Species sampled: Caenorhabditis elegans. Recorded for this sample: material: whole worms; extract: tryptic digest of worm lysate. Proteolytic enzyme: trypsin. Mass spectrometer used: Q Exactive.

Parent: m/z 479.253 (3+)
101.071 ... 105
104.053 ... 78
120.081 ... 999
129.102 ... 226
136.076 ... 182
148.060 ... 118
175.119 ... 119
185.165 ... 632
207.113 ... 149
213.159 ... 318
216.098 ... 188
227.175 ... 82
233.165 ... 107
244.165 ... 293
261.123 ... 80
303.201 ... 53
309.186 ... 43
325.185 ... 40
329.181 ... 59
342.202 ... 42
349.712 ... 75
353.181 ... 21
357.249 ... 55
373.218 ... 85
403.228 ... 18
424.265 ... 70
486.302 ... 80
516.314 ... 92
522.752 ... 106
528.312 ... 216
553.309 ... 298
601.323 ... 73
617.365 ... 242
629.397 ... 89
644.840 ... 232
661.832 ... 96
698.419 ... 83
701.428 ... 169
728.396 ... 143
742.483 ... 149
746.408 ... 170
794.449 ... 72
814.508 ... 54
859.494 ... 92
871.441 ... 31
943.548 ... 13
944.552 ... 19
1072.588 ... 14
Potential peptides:
1) FSEEEISKLTPR, secure, 99%
Modifications: none
Molecular formula: C63H102N16O22
Theoretical neutral mass: 1434.7355 Da
Backbone bonds with an ion: 9 of 11
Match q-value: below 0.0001
Source protein: Malate dehydrogenase, mitochondrial (mdh-2, O02640)
Position in protein: 222-233
Measured neutral mass: 1434.737 Da
Order not shown by the fragments: S7-K8, T10-P11
Peak annotations: 120.081 (imm(F)) | 175.119 (y1) | 207.113 (a2) | 373.218 (y3) | 486.302 (y4) | 601.323 (y10(2+)) | 644.840 (y11(2+)) | 701.428 (y6) | 814.508 (y7) | 943.548 (y8) | 1072.588 (y9)
Likely also present: RVPAEIQLPQVGK (3+, m/z 478.95): 303.201 (y3) | 424.265 (b4) | 528.312 (y5) | 553.309 (b5) | 794.449 (b7)